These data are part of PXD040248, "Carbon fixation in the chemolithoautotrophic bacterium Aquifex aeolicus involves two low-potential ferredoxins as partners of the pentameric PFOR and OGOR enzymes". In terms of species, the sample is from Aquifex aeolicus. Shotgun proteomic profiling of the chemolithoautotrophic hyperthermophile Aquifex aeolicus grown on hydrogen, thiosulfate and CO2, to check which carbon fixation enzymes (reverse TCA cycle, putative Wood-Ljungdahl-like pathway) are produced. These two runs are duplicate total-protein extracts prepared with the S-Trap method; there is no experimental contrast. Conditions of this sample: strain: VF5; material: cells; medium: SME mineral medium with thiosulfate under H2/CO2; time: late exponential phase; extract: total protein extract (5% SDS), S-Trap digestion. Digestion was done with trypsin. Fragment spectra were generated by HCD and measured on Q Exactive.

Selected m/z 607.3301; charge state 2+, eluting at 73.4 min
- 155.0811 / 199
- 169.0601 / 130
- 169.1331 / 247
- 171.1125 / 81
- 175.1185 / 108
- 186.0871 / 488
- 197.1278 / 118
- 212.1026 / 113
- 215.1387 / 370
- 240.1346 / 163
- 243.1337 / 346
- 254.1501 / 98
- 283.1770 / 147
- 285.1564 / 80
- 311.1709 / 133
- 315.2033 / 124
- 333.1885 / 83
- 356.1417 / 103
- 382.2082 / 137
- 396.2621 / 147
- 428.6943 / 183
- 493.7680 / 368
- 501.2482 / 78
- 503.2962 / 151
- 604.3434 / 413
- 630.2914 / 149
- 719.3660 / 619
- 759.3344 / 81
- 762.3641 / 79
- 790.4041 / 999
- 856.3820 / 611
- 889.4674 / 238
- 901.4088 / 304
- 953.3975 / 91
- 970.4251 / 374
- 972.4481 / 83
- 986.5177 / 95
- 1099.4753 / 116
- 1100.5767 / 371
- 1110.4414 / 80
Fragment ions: 175.1185: y1 +R, 333.1885: y3 +TG, 503.2962: y5 +GL, 604.3434: y6 +T, 719.3660: y7 +D, 790.4041: y8 +A, 889.4674: y9 +V, 986.5177: y10 +P, 493.7680: y10++, 1100.5767: y12 +GG, 171.1125: b2 +IG, 212.1026: int(GGP), 254.1501: int(GPV), 311.1709: int(GGPV)
First choice: IGGPVADTGLTGR
Confidence: confident, 99%
Alternatives: nothing close
Calculated monoisotopic mass: 1212.6463 Da
Precursor mass error: -0.5 ppm
Bond coverage: 10 of 12
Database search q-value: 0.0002
Source protein: S-adenosylmethionine synthase (metK, O67222)
Organism: Aquifex aeolicus
Neutral mass: 1212.646 Da
Termini: one end was not made by the enzyme
Order not fixed by the main ion series: G9-L10, T11-G12